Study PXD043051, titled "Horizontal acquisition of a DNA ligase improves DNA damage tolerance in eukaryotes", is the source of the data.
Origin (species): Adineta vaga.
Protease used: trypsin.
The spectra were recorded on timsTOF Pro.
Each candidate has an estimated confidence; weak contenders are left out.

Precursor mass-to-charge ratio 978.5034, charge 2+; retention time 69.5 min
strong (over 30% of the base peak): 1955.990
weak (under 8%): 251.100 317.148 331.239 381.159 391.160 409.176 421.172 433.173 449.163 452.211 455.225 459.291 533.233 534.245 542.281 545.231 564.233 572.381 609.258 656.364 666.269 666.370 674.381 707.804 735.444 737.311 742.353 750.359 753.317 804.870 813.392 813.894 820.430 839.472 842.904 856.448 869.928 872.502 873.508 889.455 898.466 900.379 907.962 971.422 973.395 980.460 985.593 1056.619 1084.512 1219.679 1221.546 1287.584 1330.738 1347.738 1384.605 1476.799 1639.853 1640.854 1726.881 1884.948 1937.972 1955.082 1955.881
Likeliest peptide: AASSYEQYAIHYLKIAK, 90%
Modifications: none; Chemical formula: C91H138N22O26; Monoisotopic mass: 1955.0153 Da; Cleavages seen: 13 of 16; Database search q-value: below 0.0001
Fragment matches: 331.239 = y3; 985.593 = y8; 674.381 = y11^2; 1476.799 = y12; 1639.853 = y13; 820.430 = y13^2; 1726.881 = y14; 1884.948 = y16; 317.148 = b4; 609.258 = b6; 737.311 = b7; 900.379 = b8; 971.422 = b9; 1084.512 = b10; 1221.546 = b11; 1384.605 = b12; 813.392 = b14^2; 869.928 = b15^2; 1330.738 = y11-NH3; 898.466 = y15-H2O^2; 804.870 = b14-NH3^2; 813.894 = b14^2 M+1